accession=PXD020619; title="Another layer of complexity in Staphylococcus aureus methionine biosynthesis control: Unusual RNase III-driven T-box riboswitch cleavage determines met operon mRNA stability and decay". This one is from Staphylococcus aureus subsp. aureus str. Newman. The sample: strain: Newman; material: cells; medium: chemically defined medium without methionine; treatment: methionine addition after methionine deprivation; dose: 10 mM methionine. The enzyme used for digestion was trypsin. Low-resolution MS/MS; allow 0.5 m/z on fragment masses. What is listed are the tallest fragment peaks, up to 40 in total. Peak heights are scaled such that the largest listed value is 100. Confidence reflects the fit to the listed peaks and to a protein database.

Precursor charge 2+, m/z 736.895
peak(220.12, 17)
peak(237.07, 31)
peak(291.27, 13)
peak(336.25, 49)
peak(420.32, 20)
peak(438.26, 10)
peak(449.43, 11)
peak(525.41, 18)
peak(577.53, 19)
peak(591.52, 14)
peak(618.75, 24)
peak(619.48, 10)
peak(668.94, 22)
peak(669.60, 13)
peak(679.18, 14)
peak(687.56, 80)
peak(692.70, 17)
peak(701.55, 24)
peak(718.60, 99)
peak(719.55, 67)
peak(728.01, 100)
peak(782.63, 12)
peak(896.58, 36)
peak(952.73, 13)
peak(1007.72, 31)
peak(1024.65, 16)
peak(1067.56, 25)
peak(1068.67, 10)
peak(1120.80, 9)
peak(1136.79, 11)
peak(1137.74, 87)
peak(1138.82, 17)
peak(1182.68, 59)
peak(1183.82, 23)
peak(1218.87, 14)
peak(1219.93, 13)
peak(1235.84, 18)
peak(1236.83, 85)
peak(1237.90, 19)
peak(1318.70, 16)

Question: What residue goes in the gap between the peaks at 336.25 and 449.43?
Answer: Gap of 113.18 observed, consistent with residue mass 113.08 for leucine or isoleucine (L/I).

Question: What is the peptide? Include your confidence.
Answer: VHVLQNNFDDK(+8.01)K(+8.01) (99%)

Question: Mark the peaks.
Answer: 237.07 [b2] | 291.27 [y2] | 336.25 [b3] | 449.43 [b4] | 577.53 [b5] | 687.56 [y11 2+] | 728.01 [p-H2O 2+] | 782.63 [y6] | 896.58 [y7] | 952.73 [b8] | 1024.65 [y8] | 1067.56 [b9] | 1068.67 [b9 isotope] | 1137.74 [y9] | 1138.82 [y9 isotope] | 1182.68 [b10] | 1183.82 [b10 isotope] | 1236.83 [y10] | 1237.90 [y10 isotope] | 1318.70 [b11]

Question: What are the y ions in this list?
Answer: y2, y6, y7, y8, y9, y10 and y11.

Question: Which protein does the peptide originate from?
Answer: Uncharacterized protein (NWMN_1497, A0A0H3K8F9), residues 48 to 59.